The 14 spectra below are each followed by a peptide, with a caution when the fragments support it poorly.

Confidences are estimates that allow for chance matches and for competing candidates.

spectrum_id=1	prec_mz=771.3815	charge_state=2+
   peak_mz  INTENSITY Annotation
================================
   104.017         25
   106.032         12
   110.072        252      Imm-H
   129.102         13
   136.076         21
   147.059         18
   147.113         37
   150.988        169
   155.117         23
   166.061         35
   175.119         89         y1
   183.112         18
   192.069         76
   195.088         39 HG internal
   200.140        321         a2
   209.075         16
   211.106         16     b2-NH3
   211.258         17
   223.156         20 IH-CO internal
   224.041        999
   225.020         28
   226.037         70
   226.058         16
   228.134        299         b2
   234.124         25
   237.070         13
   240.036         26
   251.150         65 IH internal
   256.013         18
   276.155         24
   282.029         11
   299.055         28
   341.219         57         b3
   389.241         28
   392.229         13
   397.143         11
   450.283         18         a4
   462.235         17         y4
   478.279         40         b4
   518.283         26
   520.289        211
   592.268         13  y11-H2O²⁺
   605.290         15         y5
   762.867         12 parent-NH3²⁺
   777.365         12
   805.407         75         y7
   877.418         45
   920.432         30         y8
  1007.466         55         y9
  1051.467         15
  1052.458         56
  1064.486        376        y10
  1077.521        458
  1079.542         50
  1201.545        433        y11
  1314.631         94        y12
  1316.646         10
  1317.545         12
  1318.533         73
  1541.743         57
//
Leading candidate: NIIHGSDSLE(+14.02)SAER
ID confidence: 80%
Lower-ranked matches: NIIHGSDSLESAE(+14.02)R (5%)
Taxon: Bacillus subtilis
Neutral mass: 1540.748 Da

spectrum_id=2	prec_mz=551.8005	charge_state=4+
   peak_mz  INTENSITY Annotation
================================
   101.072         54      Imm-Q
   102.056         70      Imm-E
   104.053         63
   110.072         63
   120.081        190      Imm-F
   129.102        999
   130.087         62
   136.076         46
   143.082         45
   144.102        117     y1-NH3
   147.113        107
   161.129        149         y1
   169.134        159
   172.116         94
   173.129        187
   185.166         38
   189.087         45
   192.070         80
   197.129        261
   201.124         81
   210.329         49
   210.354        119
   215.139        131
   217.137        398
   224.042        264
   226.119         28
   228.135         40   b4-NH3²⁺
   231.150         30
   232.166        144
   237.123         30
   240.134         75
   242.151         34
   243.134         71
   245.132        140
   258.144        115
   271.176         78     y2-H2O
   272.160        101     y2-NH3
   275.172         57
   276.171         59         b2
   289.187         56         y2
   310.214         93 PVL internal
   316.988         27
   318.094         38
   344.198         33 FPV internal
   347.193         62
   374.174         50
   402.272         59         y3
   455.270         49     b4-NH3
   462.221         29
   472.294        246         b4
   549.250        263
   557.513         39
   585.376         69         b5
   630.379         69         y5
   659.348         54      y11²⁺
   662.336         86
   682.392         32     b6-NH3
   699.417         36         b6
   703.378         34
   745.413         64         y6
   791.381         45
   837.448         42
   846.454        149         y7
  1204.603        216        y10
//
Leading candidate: KFPVLNTSIDDKTDEVIQK(+14.02)
ID confidence: 30%
Lower-ranked matches: KFPVLNTSIDDKTDE(+14.02)VIQK (15%); something else (55%)
Neutral mass: 2203.173 Da

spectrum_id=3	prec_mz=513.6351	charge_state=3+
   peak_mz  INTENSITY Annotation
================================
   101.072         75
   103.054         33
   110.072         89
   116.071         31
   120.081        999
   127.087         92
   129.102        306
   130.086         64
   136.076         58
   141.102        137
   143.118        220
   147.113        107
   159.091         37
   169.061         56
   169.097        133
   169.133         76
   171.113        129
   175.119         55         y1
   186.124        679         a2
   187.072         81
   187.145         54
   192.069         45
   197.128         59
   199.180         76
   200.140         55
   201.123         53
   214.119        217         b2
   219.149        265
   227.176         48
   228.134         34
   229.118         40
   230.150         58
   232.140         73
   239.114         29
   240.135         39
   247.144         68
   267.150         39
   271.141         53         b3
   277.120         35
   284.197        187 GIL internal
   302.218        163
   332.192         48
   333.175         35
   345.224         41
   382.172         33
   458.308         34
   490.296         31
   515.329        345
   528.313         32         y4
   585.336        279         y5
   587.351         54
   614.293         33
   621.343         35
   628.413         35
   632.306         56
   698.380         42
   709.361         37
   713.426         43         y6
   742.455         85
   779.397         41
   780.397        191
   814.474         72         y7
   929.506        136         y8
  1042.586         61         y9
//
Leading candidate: NVGILLDTKGPE(+14.02)IR
ID confidence: 85%
Lower-ranked matches: something else (15%)
Explained intensity: 26%
Taxon: Bacillus subtilis
Neutral mass: 1537.883 Da

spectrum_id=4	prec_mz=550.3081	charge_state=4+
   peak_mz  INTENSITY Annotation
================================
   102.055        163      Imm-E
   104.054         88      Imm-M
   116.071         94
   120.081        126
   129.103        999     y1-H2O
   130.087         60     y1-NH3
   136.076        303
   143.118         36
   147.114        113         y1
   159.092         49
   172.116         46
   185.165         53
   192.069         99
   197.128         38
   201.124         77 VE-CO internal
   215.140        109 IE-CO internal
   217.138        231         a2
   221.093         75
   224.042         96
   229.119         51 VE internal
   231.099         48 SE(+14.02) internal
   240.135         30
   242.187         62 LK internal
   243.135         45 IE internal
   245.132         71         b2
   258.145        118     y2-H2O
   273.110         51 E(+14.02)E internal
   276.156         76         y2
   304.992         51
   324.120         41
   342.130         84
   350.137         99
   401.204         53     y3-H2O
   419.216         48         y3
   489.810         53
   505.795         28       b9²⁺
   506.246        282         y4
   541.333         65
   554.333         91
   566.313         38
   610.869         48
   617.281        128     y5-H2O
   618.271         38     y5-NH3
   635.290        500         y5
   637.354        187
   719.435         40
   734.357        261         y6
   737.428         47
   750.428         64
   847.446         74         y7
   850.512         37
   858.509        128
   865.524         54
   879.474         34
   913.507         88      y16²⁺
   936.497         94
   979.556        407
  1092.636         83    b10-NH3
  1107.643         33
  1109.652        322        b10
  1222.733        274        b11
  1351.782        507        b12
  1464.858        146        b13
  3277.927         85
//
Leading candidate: MLKPLGDRVVIELVESE(+14.02)EK
ID confidence: 90%
Explained intensity: 65%
Taxon: Bacillus subtilis
Neutral mass: 2197.203 Da

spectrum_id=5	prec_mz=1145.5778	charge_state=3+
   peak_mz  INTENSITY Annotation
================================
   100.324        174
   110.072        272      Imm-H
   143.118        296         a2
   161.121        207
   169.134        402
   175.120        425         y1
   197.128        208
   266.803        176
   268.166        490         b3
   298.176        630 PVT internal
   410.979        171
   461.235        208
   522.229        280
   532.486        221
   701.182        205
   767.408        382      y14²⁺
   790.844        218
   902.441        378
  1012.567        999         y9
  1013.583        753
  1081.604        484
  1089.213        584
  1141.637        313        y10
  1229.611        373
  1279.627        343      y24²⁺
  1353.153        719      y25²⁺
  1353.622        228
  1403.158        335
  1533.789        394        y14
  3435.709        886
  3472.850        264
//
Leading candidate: GLPVTYVFTHDSIAVGEDGPTHEPVEQLASLR
ID confidence: 60%
Lower-ranked matches: something else (40%)
Neutral mass: 3433.712 Da

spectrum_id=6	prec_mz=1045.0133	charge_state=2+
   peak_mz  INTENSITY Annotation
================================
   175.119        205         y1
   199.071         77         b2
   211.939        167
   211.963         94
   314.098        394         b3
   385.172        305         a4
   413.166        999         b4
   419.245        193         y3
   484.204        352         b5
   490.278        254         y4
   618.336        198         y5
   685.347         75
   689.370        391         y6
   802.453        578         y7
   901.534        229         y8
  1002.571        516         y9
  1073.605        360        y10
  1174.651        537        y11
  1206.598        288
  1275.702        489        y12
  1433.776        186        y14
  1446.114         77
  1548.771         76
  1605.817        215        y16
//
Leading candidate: TN(-17.03)DVAGDGTTTATVLAQAMIR
ID confidence: 75%
Lower-ranked matches: something else (25%)
Neutral mass: 2088.012 Da

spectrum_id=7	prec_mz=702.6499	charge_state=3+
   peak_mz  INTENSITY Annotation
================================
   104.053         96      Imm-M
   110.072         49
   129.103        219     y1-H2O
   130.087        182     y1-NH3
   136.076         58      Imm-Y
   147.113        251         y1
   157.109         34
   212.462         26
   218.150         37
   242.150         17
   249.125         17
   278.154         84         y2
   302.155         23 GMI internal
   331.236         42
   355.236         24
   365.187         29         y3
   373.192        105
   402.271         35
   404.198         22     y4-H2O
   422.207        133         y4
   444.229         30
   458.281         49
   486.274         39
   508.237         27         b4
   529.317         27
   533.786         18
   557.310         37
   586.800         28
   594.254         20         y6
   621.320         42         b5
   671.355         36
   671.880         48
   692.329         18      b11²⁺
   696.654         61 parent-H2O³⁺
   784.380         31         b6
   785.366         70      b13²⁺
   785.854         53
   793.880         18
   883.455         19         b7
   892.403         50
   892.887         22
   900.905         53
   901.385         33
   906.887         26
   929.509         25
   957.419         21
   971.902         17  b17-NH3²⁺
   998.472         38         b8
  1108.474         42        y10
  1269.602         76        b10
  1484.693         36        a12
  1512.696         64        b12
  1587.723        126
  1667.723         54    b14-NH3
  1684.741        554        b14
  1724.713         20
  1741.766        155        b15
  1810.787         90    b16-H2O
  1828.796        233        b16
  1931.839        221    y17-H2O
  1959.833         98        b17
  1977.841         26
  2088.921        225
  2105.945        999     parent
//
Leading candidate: RYGMIYVDRDNEGN(+0.98)GSMK
ID confidence: 98%
Explained intensity: 74%
Taxon: Bacillus subtilis
Neutral mass: 2104.928 Da

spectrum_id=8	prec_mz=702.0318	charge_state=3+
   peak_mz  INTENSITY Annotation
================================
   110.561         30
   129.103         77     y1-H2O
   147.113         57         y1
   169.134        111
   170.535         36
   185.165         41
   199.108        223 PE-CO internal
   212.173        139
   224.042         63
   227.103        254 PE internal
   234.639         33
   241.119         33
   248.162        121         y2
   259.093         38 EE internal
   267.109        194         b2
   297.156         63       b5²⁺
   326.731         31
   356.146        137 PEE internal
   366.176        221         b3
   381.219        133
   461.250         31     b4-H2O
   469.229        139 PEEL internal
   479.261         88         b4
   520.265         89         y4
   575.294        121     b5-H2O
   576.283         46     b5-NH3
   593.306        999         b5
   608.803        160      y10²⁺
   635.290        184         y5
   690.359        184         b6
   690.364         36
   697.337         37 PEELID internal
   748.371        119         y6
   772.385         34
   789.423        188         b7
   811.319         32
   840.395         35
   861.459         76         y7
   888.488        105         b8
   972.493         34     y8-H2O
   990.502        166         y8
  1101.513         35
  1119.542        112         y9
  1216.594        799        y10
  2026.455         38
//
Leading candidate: EHVINPVVPEELIDE(+14.02)ETK
ID confidence: 45%
Lower-ranked matches: EHVINPVVPEELIDEE(+14.02)TK (45%)
Taxon: Bacillus subtilis
Neutral mass: 2103.074 Da

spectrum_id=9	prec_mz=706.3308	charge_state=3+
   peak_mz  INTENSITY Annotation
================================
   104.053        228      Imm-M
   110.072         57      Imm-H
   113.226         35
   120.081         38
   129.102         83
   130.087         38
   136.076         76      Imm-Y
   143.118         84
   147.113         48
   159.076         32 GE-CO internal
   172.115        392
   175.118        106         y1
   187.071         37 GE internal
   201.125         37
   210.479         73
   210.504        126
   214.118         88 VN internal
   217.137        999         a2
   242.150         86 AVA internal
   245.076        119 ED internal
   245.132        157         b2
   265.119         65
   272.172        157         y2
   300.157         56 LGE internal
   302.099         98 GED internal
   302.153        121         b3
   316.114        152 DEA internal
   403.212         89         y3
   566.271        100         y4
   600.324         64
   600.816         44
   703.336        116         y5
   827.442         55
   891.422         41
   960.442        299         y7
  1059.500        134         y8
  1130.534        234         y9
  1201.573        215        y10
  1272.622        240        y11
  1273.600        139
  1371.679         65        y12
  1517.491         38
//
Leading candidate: MLGEDEAVAAAVNE(+14.02)HYMPR
ID confidence: 90%
Explained intensity: 74%
Taxon: Bacillus subtilis
Neutral mass: 2115.971 Da

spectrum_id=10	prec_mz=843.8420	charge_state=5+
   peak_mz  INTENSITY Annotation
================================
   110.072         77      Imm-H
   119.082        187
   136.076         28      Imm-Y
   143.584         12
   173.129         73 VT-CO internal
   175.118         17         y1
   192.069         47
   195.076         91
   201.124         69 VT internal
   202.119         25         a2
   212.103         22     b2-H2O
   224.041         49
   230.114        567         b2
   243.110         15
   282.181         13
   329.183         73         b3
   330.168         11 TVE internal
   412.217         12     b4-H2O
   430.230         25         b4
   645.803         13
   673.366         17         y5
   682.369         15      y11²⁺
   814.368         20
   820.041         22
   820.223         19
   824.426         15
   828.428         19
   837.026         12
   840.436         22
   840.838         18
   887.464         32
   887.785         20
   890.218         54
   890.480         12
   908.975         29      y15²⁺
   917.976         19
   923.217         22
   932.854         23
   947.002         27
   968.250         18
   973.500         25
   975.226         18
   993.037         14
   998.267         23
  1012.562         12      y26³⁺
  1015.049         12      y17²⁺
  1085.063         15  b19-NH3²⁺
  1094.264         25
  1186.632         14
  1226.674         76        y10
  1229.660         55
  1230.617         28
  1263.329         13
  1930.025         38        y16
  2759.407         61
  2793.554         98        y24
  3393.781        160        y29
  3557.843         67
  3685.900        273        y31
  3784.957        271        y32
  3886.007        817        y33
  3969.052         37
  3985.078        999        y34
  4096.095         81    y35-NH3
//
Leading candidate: TQVTVEYDENNKPVRIDAIVISTQHHPEITLEQIQR via the M+1 peak
ID confidence: 85%
Lower-ranked matches: something else (15%)
Explained intensity: 77%
Taxon: Bacillus subtilis
Neutral mass: 4214.174 Da (M+1 peak)

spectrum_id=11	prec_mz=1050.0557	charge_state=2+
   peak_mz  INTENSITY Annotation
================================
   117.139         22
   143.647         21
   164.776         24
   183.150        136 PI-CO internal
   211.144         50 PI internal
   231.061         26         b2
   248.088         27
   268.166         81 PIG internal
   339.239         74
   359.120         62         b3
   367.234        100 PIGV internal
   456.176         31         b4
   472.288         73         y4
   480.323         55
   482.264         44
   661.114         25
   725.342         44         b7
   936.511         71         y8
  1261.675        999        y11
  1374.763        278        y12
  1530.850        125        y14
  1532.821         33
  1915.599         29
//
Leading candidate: DDQPIGVIPIDSIYTPVSR(+14.02)
ID confidence: 35%
Lower-ranked matches: something else (65%)
Neutral mass: 2098.097 Da

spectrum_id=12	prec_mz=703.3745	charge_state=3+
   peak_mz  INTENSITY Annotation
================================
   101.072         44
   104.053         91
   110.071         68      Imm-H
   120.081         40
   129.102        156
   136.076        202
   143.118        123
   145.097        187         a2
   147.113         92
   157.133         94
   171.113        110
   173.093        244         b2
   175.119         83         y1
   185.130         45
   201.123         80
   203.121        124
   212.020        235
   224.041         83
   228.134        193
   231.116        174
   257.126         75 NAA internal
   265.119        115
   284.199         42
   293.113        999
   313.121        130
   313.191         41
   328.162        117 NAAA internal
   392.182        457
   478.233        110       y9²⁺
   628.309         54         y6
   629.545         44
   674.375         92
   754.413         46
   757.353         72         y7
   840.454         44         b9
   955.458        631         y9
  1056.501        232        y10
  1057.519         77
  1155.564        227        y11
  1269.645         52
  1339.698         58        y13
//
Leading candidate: TAINLNAAAIVTPTESGHTAR
ID confidence: 90%
Explained intensity: 36%
Taxon: Bacillus subtilis
Neutral mass: 2107.102 Da

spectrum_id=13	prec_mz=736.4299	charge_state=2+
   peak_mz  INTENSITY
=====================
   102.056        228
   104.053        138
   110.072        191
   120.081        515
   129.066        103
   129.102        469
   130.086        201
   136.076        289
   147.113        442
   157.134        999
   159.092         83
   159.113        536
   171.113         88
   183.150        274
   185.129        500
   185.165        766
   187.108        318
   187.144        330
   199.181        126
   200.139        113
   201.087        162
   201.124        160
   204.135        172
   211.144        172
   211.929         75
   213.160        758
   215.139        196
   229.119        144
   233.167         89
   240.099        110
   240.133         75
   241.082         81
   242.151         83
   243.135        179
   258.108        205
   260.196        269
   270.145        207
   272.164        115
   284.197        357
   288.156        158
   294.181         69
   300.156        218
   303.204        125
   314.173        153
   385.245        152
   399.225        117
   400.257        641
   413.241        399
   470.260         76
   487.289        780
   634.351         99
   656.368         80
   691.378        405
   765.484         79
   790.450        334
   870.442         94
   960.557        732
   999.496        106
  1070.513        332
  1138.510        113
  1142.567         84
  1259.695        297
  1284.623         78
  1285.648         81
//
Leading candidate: no reliable match
Neutral mass: 1470.845 Da

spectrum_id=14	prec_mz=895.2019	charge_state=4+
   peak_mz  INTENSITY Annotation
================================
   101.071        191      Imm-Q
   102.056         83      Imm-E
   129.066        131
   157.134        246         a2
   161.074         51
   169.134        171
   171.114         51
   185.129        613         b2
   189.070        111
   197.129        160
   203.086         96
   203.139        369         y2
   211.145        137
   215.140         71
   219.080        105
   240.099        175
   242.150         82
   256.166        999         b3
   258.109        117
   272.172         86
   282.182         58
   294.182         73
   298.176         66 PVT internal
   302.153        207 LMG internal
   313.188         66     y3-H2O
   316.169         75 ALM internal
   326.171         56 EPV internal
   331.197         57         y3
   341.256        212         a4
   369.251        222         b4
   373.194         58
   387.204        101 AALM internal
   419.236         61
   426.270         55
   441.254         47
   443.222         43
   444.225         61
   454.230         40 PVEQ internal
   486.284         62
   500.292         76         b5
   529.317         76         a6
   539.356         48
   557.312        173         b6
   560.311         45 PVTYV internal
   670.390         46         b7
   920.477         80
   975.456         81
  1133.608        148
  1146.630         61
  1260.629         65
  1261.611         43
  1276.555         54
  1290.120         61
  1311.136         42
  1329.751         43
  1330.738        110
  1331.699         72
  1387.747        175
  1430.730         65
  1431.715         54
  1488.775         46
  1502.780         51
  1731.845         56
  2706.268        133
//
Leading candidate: LAALMGLPVTYVFTHDSIAVGEDGPTHEPVEQLA
ID confidence: 60%
Lower-ranked matches: something else (40%)
Neutral mass: 3576.778 Da

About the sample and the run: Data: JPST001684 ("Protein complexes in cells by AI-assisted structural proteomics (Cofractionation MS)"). This one is from Bacillus subtilis subsp. subtilis str. 168. Proteins were subjected to digestion with trypsin. Instrument for these spectra: Q Exactive.